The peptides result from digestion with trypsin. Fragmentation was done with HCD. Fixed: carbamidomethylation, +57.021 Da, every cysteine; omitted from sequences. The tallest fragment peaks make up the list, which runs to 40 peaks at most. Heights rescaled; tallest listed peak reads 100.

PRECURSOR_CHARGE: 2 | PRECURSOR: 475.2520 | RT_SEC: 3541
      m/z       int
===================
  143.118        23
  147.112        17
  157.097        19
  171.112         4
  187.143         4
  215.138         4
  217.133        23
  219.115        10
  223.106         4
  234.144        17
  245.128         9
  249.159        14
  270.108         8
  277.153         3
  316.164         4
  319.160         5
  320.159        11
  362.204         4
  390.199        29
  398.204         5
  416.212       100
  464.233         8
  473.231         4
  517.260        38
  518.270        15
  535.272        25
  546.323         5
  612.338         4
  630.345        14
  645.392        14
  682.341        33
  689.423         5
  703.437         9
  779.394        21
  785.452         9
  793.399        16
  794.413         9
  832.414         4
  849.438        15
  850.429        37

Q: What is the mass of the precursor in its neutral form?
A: The value is 948.489 Da, the product of (m/z − 1.00728) and 2.

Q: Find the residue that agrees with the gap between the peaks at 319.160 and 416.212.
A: A residue mass of 97.053, that of proline (P), matches the observed gap of 97.052.

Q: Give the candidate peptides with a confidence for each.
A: VGYLTPGDK
ID confidence: almost certain, 99%

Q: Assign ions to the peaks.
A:
ion	m/z
y1	147.112
y3	319.160
y4	416.212
y5	517.260
y6	630.345
y7	793.399
y8	850.429
b2	157.097
b3	320.159
y4-H2O	398.204
y6-H2O	612.338
y8-H2O	832.414
internal LT-CO	187.143
internal LT	215.138
internal YL-CO	249.159
internal PGD	270.108
internal YL	277.153

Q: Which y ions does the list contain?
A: y1, y3, y4, y5, y6, y7 and y8.